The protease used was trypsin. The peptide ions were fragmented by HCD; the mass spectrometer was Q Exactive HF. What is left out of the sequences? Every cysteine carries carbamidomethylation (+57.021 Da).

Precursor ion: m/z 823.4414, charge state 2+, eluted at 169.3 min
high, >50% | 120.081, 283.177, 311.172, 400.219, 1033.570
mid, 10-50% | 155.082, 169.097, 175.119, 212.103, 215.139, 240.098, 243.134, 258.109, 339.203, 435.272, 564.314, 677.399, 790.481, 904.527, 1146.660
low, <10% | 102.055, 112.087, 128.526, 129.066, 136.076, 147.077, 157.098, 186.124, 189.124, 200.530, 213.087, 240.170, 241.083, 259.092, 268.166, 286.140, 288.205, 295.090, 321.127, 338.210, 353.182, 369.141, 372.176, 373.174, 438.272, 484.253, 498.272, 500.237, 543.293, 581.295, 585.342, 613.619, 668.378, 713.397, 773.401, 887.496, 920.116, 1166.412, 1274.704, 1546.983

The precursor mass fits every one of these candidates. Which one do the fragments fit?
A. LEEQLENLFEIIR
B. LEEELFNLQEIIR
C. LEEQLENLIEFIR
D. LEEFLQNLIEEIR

Candidate C, LEEQLENLIEFIR. Counting the matched b and y ions gives 11 for A, 5 for B, 13 for C and 6 for D.

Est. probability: 99%
Identified fragments: 1033.570 = y8, 120.081 = imm F, 243.134 = b2, 215.139 = a2, 1146.660 = y9, 904.527 = y7, 564.314 = y4, 677.399 = y5, 240.098 = EQ-H2O internal, 175.119 = y1, 258.109 = EQ internal, 435.272 = y3, 790.481 = y6, 372.176 = b3, 241.083 = EE-H2O internal, 1274.704 = y10, 500.237 = b4, 102.055 = imm E, 288.205 = y2, 887.496 = y7-NH3, 112.087 = imm R-NH3, 259.092 = EE internal